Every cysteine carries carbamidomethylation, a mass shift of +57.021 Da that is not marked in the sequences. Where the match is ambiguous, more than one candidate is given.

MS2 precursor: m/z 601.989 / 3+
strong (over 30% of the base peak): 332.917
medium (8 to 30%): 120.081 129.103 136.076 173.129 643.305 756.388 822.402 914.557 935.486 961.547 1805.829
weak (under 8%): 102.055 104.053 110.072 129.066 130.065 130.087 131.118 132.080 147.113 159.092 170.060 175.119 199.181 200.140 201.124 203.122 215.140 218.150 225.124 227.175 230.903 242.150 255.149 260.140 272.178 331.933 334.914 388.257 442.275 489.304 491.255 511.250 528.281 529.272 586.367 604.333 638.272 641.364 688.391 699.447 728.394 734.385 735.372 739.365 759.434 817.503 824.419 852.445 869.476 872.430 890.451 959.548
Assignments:
y(1)	147.113
y(2)	218.150
y(4)	388.257
y(5)	489.304
y(6)	604.333
y(7)	735.372
y(8)	822.402
y(9)	935.486
b(6)	643.305
b(7)	756.388
b(8)	869.476
y(1)-H2O	129.103
y(1)-NH3	130.087
y(2)-H2O	200.140
b(5)-H2O	511.250
b(7)-NH3	739.365
b(8)-NH3	852.445
a(2)	201.124
a(7)	728.394
internal GIA	242.150
imm. M	104.053
Match: DIKGDNLLISMDTGIAK (very strong)
Calculated mass: 1802.9448 Da; Explained intensity: 32%; Cleavages seen: 10 of 16; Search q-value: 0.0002; From protein: Protein kinase, putative (Tb10.61.1880, Q388C6); Organism: Trypanosoma brucei; Neutral mass: 1802.945 Da

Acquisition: The origin of the sample is Trypanosoma brucei. Conditions of this sample: material: cells; time: bloodstream form. Peptides were produced with trypsin as the protease. The instrument used was Q Exactive. Processing: isotope clusters collapsed and converted to charge 1; other peaks left as measured.